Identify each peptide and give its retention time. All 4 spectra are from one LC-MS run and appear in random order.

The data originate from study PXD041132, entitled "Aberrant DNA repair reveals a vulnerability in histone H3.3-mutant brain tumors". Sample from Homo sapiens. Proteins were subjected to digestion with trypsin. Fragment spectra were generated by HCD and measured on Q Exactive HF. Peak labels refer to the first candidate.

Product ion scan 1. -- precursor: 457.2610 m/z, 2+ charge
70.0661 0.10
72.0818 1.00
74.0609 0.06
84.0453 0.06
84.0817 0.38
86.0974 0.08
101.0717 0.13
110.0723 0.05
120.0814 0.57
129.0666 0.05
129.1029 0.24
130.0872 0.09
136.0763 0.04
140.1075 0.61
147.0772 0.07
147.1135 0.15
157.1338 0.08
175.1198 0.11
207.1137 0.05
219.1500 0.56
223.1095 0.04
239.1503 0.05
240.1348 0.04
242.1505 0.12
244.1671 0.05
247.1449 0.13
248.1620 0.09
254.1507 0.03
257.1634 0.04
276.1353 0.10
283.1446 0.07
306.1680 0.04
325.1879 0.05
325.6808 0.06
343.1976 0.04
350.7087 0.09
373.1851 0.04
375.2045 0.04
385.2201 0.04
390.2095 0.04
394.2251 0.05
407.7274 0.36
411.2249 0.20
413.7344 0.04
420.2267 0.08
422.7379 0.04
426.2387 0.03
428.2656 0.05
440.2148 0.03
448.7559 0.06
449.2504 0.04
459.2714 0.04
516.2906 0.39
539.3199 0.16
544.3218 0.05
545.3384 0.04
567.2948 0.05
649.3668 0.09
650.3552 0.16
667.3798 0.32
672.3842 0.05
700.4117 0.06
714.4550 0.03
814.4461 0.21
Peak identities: Imm-V = 72.0818; Imm-T = 74.0609; Imm-Q-NH3 = 84.0453; Imm-K-NH3 = 84.0817; Imm-Q = 101.0717; Imm-F = 120.0814; y1-H2O = 129.1029; y1-NH3 = 130.0872; Imm-Y = 136.0763; y1 = 147.1135; a2 = 219.1500; b2 = 247.1449; y2 = 248.1620; internal QK = 257.1634; internal FQ = 276.1353; y5-H2O++ = 325.1879; y5-NH3++ = 325.6808; b3 = 375.2045; y6++ = 407.7274; y3 = 411.2249; internal QKY = 420.2267; y4 = 539.3199; internal FQKY = 567.2948; y5-H2O = 649.3668; y5-NH3 = 650.3552; y5 = 667.3798; y6 = 814.4461
ID: VFQKYTK, 0.99
Recorded at 30.3 min

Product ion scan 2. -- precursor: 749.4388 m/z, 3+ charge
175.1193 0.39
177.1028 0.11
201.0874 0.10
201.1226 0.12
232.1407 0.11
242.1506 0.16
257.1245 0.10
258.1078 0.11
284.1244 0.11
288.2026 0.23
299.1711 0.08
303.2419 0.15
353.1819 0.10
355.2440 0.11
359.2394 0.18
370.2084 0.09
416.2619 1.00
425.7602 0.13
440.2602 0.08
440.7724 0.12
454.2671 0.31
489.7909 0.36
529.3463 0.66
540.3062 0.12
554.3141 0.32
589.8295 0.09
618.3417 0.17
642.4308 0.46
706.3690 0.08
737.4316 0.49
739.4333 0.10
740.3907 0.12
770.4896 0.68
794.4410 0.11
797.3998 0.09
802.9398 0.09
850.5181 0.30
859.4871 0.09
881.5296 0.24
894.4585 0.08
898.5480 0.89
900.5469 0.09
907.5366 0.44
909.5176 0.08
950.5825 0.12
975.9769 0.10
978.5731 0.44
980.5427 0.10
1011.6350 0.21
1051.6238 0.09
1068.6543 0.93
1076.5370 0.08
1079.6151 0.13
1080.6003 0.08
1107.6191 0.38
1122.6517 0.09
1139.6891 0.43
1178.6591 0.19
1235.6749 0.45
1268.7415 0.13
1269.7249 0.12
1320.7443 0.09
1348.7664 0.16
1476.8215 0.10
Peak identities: y1 = 175.1193; internal AE = 201.0874; internal LQ = 242.1506; internal QQ = 257.1245; internal GAE = 258.1078; internal PAD = 284.1244; y2 = 288.2026; internal GLQ = 299.1711; b3 = 355.2440; y3 = 359.2394; internal LQQ = 370.2084; y4 = 416.2619; b8++ = 425.7602; b9++ = 454.2671; b10++ = 489.7909; y5 = 529.3463; b11++ = 554.3141; b12++ = 589.8295; b13++ = 618.3417; y6 = 642.4308; b7 = 737.4316; y7 = 770.4896; b16++ = 802.9398; b8 = 850.5181; b17++ = 859.4871; y8-NH3 = 881.5296; y8 = 898.5480; b9 = 907.5366; a10 = 950.5825; b10 = 978.5731; y9 = 1011.6350; y10-NH3 = 1051.6238; y10 = 1068.6543; a11 = 1079.6151; b11 = 1107.6191; y11-NH3 = 1122.6517; y11 = 1139.6891; b12 = 1178.6591; b13 = 1235.6749; y12 = 1268.7415; b14 = 1348.7664; b15 = 1476.8215
ID: VVRVPADLGAEAGLQQLLGALR, 0.99
Recorded at 66.7 min

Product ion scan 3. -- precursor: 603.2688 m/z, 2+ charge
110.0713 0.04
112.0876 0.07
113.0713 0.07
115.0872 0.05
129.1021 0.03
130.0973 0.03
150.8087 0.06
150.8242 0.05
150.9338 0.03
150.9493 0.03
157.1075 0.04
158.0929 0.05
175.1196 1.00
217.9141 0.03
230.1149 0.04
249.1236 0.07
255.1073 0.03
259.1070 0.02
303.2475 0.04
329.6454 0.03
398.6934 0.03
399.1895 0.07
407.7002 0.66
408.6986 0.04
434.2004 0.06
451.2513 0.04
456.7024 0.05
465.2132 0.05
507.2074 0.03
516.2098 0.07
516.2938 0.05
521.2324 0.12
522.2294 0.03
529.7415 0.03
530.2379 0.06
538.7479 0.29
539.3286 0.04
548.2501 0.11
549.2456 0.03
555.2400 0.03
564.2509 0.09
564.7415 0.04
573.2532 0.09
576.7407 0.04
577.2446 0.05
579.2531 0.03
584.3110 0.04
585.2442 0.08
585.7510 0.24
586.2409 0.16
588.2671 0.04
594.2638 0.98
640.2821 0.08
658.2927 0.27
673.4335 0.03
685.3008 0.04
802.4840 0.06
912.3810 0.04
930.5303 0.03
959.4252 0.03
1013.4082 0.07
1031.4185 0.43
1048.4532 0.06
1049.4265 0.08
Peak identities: Imm-H = 110.0713; Imm-R-NH3 = 112.0876; y1-H2O = 157.1075; y1-NH3 = 158.0929; y1 = 175.1196; a2 = 249.1236; b2-H2O = 259.1070; y6++ = 329.6454; y7-H2O++ = 398.6934; y7-NH3++ = 399.1895; y7++ = 407.7002; y4 = 434.2004; y8-NH3++ = 456.7024; y8++ = 465.2132; b9-H2O++ = 507.2074; b9++ = 516.2098; y5 = 521.2324; y9-H2O++ = 529.7415; b4-H2O = 530.2379; y9++ = 538.7479; b4 = 548.2501; precursor-H2O++ = 594.2638; y6-H2O = 640.2821; y6 = 658.2927; b5 = 685.3008; b9-H2O = 1013.4082; b9 = 1031.4185
ID: EFDRHSGSDR, 0.99
Recorded at 24.8 min

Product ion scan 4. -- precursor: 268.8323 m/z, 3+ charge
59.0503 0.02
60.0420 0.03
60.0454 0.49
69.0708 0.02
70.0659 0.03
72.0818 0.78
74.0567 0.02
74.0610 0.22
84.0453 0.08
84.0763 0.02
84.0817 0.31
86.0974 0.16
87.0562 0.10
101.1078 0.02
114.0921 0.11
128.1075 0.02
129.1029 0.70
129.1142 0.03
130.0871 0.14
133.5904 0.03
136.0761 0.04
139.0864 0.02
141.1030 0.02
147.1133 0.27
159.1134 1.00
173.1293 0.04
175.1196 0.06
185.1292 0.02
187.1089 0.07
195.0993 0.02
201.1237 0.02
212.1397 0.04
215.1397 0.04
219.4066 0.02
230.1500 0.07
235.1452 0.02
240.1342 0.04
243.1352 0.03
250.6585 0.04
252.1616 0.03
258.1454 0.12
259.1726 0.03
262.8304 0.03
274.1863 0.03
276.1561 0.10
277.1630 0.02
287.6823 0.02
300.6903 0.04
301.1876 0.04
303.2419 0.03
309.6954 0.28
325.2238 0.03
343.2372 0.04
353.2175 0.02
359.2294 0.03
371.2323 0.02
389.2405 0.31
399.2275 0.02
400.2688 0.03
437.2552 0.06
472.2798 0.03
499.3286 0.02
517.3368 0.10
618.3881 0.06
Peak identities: a1 = 60.0454; Imm-V = 72.0818; y1++ = 74.0610; Imm-E-H2O = 84.0453; Imm-K-NH3 = 84.0817; Imm-L/I = 86.0974; Imm-K = 101.1078; y1-H2O = 129.1029; y1-NH3 = 130.0871; y1 = 147.1133; a2 = 159.1134; internal VT-CO = 173.1293; b2 = 187.1089; internal VT = 201.1237; internal TK-H2O = 212.1397; internal LE-CO = 215.1397; internal TK = 230.1500; internal LE = 243.1352; y4-NH3++ = 250.6585; y2-H2O = 258.1454; y4++ = 259.1726; precursor-H2O+++ = 262.8304; y2 = 276.1561; y5-H2O++ = 300.6903; y5++ = 309.6954; internal TKL-H2O = 325.2238; internal TKL = 343.2372; y6++ = 359.2294; y3-H2O = 371.2323; y3 = 389.2405; b4-NH3 = 399.2275; internal TKLE = 472.2798; y4-H2O = 499.3286; y4 = 517.3368; y5 = 618.3881
ID: SVTKLEK, 0.99
Recorded at 27.4 min